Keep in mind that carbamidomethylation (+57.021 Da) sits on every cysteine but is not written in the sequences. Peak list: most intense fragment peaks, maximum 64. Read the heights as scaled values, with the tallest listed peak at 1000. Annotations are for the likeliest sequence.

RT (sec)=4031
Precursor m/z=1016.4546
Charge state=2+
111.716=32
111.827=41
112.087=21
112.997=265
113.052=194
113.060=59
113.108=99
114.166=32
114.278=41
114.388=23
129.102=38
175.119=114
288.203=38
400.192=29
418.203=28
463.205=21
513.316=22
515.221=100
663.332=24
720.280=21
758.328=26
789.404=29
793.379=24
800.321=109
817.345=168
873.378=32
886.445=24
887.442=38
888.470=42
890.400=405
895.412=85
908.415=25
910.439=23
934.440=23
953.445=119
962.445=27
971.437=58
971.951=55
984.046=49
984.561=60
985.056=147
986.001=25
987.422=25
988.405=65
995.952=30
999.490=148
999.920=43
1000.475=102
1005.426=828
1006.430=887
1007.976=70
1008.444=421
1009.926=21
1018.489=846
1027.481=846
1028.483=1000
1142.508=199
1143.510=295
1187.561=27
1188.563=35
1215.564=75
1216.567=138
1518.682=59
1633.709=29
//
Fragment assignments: 175.12 [y1 +R]; 463.21 [y4 +GAC]; 817.35 [y7 +PPC]; 1027.48 [y9 +PI]; 1142.51 [y10 +D]; 400.19 [b3 +NER]; 515.22 [b4 +D]; 890.40 [b7 +FLD]; 1005.43 [b8 +D]; 1215.56 [b10 +PI]; 800.32 [y7-17]; 873.38 [b7-17]; 987.42 [b8-18]; 988.41 [b8-17]; 1187.56 [a10]; 112.09 [imm R-17]; 1006.43 [b8 13C]; 1028.48 [y9 13C]; 1188.56 [a10 13C]
Top hit: NERDFLDDPIPPCGACR
Probability correct: 0.99
Modifications: only the fixed ones | Error: +0.4 ppm | Share of listed intensity explained: 55% | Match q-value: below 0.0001 | Observed mass: 2030.895 Da | Order not fixed by the main ion series: N1-R3, F5-D7, P9-I10, P11-C13, G14-C16

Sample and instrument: Proteolysis: trypsin. Spectra from Orbitrap Exploris 480, fragmentation method HCD.